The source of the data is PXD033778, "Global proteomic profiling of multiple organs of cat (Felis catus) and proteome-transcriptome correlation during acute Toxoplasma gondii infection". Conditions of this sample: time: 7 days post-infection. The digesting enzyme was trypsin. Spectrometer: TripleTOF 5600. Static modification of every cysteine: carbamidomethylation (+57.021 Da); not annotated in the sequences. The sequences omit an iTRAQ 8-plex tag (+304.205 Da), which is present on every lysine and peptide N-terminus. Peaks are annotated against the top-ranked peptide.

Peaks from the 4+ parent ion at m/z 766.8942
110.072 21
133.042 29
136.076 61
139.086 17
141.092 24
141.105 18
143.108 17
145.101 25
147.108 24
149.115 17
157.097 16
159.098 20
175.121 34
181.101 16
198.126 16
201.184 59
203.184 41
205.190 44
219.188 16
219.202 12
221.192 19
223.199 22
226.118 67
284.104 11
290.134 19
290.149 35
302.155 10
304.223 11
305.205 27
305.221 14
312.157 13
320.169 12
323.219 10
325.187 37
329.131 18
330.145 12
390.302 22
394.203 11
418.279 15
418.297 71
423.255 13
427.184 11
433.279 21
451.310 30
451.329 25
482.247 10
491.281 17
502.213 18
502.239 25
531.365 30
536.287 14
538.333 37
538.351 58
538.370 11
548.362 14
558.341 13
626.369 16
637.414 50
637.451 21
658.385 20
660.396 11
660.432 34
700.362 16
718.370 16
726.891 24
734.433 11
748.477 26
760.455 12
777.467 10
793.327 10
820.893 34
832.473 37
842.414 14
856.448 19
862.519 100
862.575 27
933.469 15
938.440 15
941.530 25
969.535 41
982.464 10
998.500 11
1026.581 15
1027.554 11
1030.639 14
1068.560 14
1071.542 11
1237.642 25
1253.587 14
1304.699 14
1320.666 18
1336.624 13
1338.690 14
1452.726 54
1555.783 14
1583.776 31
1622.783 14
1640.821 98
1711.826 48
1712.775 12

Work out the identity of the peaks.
[(451.310, "y1"), (538.351, "y2"), (637.414, "y3"), (862.519, "y5"), (1030.639, "y7"), (418.297, "b1"), (660.432, "b3"), (832.473, "b5"), (969.535, "b6"), (1237.642, "b9"), (1338.690, "b10"), (1452.726, "b12"), (1583.776, "b13"), (1640.821, "b14"), (820.893, "b14++"), (1711.826, "b15"), (423.255, "y5-NH3++"), (1320.666, "b10-H2O"), (718.370, "b12-NH3++"), (1622.783, "b14-H2O"), (390.302, "a1"), (941.530, "a6"), (1555.783, "a13"), (325.187, "internal PQV"), (110.072, "H immonium"), (133.042, "C(cam) immonium"), (136.076, "Y immonium")]

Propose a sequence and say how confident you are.
1) LLEGDHGPNTGGMGAYCPAPQVSK - 0.99

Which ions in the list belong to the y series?
y1, y2, y3, y5 and y7.

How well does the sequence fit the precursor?
The m/z should be 766.8915 in theory, so the error is +3.6 ppm.

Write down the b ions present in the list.
b1, b3, b5, b6, b9, b10, b12, b13, b14 and b15.

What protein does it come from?
Trifunctional purine biosynthetic protein adenosine-3 (GART, A0ABI7YY15), residues 221 to 244.